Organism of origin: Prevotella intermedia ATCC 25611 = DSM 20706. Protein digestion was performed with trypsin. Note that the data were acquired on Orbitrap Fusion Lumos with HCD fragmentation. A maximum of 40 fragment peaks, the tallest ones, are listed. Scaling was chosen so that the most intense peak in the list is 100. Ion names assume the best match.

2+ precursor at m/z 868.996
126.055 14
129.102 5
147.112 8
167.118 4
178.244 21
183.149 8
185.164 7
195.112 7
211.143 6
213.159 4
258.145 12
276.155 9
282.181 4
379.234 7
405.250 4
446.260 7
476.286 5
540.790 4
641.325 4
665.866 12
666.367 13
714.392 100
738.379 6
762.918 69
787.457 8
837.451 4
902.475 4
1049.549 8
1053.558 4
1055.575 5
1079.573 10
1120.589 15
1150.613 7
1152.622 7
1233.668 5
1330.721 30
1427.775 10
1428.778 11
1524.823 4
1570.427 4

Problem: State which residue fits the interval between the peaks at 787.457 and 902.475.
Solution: With a residue mass of 115.027, aspartate (D) matches the gap of 115.018.

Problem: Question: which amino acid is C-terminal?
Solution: Lysine (K)

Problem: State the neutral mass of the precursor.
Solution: From (m/z − 1.00728) × 2 we get 1735.977 Da.

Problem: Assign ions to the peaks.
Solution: 147.112 [y1 +K], 276.155 [y2 +E], 446.260 [y4 +AV], 787.457 [y7 +VLE], 902.475 [y8 +D], 1049.549 [y9 +F], 1120.589 [y10 +A], 1233.668 [y11 +L], 1330.721 [y12 +P], 665.866 [y12(2+)], 1427.775 [y13 +P], 714.392 [y13(2+)], 1524.823 [y14 +P], 762.918 [y14(2+)], 213.159 [b2 +LV], 129.102 [y1-H2O], 258.145 [y2-H2O], 185.164 [a2], 167.118 [internal-PP-CO], 183.149 [internal-PL-CO], 195.112 [internal-PP], 211.143 [internal-PL], 282.181 [internal-PLA], 379.234 [internal-PPLA], 405.250 [internal-PPPL], 476.286 [internal-PPPLA], 641.325 [internal-PPLAFD], 666.367 [y12(2+) 13C], 1428.778 [y13 13C]

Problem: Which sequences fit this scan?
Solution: LVPPPLAFDVLEAVEK, almost certain, 99%

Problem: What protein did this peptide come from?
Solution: Fructose-1,6-bisphosphate aldolase, class II (fba, A0A2A6ECV4), residues 210 to 225.